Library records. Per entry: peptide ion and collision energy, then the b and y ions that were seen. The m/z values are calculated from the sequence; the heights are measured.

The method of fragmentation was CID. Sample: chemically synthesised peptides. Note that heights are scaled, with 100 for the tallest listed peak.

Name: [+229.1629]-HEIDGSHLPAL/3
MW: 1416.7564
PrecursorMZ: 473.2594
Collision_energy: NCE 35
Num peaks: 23
203.139 2 y2
248.639 5 b2(2+)
300.192 27 y3
305.182 11 b3(2+)
362.695 12 b4(2+)
367.229 6 b1
391.206 5 b5(2+)
405.211 2 y8(2+)
413.276 5 y4
434.722 15 b6(2+)
461.753 3 y9(2+)
496.272 8 b2
503.251 31 b7(2+)
526.275 1 y10(2+)
550.335 1 y5
559.793 50 b8(2+)
608.320 4 b9(2+)
609.356 2 b3
643.838 100 b10(2+)
694.388 4 y7
724.383 2 b4
809.415 10 y8
868.436 1 b6

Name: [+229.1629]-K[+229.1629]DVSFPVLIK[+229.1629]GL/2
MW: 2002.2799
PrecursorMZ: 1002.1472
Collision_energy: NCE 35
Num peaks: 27
546.381 44 y3
558.373 2 y8(2+)
566.842 7 b6(2+)
587.428 30 b1
601.889 1 y9(2+)
616.376 16 b7(2+)
651.423 2 y10(2+)
659.465 32 y4
672.918 25 b8(2+)
702.455 100 b2
729.460 10 b9(2+)
772.549 30 y5
801.523 28 b3
871.618 59 y6
888.555 40 b4
908.089 82 b10(2+)
936.600 39 b11(2+)
968.671 71 y7
1035.624 47 b5
1115.739 17 y8
1132.677 5 b6
1202.771 29 y9
1231.745 29 b7
1301.839 56 y10
1344.829 38 b8
1416.866 23 y11
1457.913 36 b9

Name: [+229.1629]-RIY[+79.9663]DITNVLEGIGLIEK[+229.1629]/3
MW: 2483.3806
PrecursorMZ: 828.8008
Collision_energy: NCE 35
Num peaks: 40
376.276 22 y1
386.271 1 b1
479.810 1 y7(2+)
485.752 1 b5(2+)
499.355 1 b2
505.318 47 y2
544.332 1 y8(2+)
593.297 9 b7(2+)
600.874 4 y9(2+)
618.402 45 y3
642.831 28 b8(2+)
650.408 2 y10(2+)
699.373 18 b9(2+)
707.429 2 y11(2+)
731.486 19 y4
742.385 3 b3
757.953 4 y12(2+)
763.895 50 b10(2+)
788.508 55 y5
792.405 59 b11(2+)
814.495 9 y13(2+)
848.947 39 b12(2+)
857.412 2 b4
872.009 2 y14(2+)
877.458 75 b13(2+)
901.592 5 y6
934.000 76 b14(2+)
958.613 14 y7
970.496 3 b5
990.542 100 b15(2+)
993.524 1 y15(2+)
1055.063 55 b16(2+)
1071.544 2 b6
1087.656 6 y8
1185.587 3 b7
1200.740 3 y9
1284.655 6 b8
1397.739 2 b9
1413.851 1 y11
1526.782 2 b10

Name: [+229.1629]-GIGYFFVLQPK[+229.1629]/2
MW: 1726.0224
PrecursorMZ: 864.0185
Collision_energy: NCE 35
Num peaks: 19
287.192 3 b1
376.276 12 y1
400.276 6 b2
457.297 6 b3
473.328 100 y2
601.387 10 y3
620.361 15 b4
714.471 21 y4
767.429 17 b5
813.540 9 y5
914.497 18 b6
960.608 11 y6
1013.566 30 b7
1107.676 10 y7
1126.650 29 b8
1254.708 60 b9
1270.740 3 y8
1327.761 8 y9
1440.845 1 y10

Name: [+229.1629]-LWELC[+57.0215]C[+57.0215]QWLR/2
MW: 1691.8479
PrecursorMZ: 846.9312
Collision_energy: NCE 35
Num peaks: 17
288.203 2 y2
343.254 43 b1
474.282 6 y3
529.334 25 b2
602.341 7 y4
658.376 74 b3
762.372 17 y5
771.460 36 b4
922.402 32 y6
931.491 23 b5
1035.486 65 y7
1091.521 9 b6
1164.529 47 y8
1219.580 32 b7
1350.608 100 y9
1405.659 16 b8
1518.744 19 b9

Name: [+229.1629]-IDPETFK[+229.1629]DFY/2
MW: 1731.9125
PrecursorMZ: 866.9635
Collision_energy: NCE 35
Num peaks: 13
343.254 8 b1
458.281 96 b2
645.379 8 b7(2+)
684.377 6 b4
702.892 100 b8(2+)
776.427 25 b9(2+)
785.424 10 b5
801.434 4 y4
932.493 1 b6
948.503 10 y5
1049.551 9 y6
1275.646 94 y8
1390.673 10 y9

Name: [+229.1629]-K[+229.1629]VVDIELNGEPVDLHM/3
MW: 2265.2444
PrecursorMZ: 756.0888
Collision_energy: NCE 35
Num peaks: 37
287.117 10 y2
343.752 1 b2(2+)
393.286 3 b3(2+)
400.201 9 y3
450.800 31 b4(2+)
507.342 9 b5(2+)
515.228 5 y4
562.774 3 y10(2+)
571.863 30 b6(2+)
587.428 2 b1
614.297 3 y5
627.295 3 y11(2+)
628.405 22 b7(2+)
683.837 1 y12(2+)
685.426 28 b8(2+)
686.497 5 b2
711.349 19 y6
713.937 21 b9(2+)
741.351 6 y13(2+)
778.458 56 b10(2+)
785.565 3 b3
790.885 1 y14(2+)
826.985 6 b11(2+)
840.392 2 y7
876.519 14 b12(2+)
897.413 9 y8
900.592 5 b4
934.032 100 b13(2+)
990.575 48 b14(2+)
1011.456 6 y9
1013.676 4 b5
1124.541 3 y10
1142.719 3 b6
1255.803 3 b7
1366.667 4 y12
1369.846 1 b8
1555.910 5 b10

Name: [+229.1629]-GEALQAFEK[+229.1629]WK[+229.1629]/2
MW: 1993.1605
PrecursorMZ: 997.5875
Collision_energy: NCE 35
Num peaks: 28
287.192 1 b1
376.276 16 y1
416.234 26 b2
487.271 30 b3
562.355 23 y2
598.366 4 y5(2+)
600.355 28 b4
633.884 5 y6(2+)
697.913 6 y7(2+)
716.914 21 b9(2+)
728.414 51 b5
754.456 8 y8(2+)
789.974 21 y9(2+)
799.451 32 b6
809.953 10 b10(2+)
854.495 5 y10(2+)
919.613 100 y3
946.520 25 b7
1048.656 26 y4
1075.562 37 b8
1195.724 39 y5
1266.761 46 y6
1394.820 21 y7
1432.820 19 b9
1507.904 11 y8
1578.941 12 y9
1618.899 13 b10
1707.983 2 y10